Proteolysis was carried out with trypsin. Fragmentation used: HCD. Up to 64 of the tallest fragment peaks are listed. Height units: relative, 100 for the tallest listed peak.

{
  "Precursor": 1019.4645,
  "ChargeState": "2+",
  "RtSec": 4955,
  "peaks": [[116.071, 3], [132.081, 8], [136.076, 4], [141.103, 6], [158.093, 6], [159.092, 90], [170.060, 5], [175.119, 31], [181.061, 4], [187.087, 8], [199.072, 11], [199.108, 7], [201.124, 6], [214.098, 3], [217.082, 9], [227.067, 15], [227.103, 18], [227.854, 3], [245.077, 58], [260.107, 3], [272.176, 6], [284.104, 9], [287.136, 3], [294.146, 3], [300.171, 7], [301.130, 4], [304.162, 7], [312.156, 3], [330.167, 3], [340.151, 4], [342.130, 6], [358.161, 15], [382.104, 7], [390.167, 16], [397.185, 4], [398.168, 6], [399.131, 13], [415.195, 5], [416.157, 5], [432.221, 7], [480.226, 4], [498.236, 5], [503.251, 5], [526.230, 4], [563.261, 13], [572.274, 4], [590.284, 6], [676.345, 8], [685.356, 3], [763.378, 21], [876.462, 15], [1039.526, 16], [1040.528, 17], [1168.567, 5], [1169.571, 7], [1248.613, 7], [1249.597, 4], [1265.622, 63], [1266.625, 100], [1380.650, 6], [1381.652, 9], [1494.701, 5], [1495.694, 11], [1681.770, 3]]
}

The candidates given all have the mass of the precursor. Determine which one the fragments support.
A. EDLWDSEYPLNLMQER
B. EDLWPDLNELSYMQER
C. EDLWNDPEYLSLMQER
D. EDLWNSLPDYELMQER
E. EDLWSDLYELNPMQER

Answer: C

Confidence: very high
Identified fragments: imm(W) = 159.092, y10+ = 1265.622, b2+ = 245.077, y1+ = 175.119, y6+ = 763.378, internal-PE = 227.103, y8+ iso1 = 1040.528, internal-PEY = 390.167, y8+ = 1039.526, b2-H2O+ = 227.067, b3+ = 358.161, y7+ = 876.462, y4+ = 563.261, a2+ = 217.082, y11+ iso1 = 1381.652, y5+ = 676.345, internal-PE-CO = 199.108, y3+ = 432.221, internal-LW = 300.171, y2+ = 304.162, internal-DPE = 342.130, y11+ = 1380.650, internal-LS = 201.124, y1-NH3+ = 158.093, internal-LW-CO = 272.176, internal-PEYLS = 590.284, y12+ = 1494.701, internal-WND = 416.157, internal-PEYL = 503.251, y9+ = 1168.567, y3-NH3+ = 415.195, internal-WN = 301.130, imm(Y) = 136.076, b4-H2O+ = 526.230, b3-H2O+ = 340.151, internal-MQ = 260.107, y2-NH3+ = 287.136, a3+ = 330.167